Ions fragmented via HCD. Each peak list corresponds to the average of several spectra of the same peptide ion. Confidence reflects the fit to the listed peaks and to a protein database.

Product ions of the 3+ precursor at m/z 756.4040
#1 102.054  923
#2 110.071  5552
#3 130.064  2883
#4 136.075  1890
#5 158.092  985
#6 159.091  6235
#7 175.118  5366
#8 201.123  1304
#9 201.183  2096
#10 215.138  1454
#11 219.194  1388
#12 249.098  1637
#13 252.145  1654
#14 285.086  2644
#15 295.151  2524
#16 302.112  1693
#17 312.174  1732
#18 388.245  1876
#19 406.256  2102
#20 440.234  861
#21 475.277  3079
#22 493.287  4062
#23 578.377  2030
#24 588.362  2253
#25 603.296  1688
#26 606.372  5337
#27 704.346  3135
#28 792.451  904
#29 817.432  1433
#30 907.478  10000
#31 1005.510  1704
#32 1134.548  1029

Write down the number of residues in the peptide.
The peptide is 16 residues long.

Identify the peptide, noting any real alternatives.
{"[iTRAQ8plex]-TSLWDLLESTLTYQHR": "confident, 99%"}

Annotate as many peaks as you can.
907.48 b5, 159.09 imm W, 110.07 imm H, 175.12 y1, 606.37 b3, 493.29 b2, 704.35 y5, 475.28 b2-H2O, 295.15 y2-NH3, 588.36 b3-H2O, 406.26 b1, 578.38 a3, 136.08 imm Y, 312.17 y2, 1005.51 y8, 302.11 internal WD, 603.30 y4, 215.14 internal TL, 817.43 y6, 201.12 internal SL, 1134.55 y9, 158.09 y1-NH3, 102.05 imm E, 792.45 b4, 440.23 y3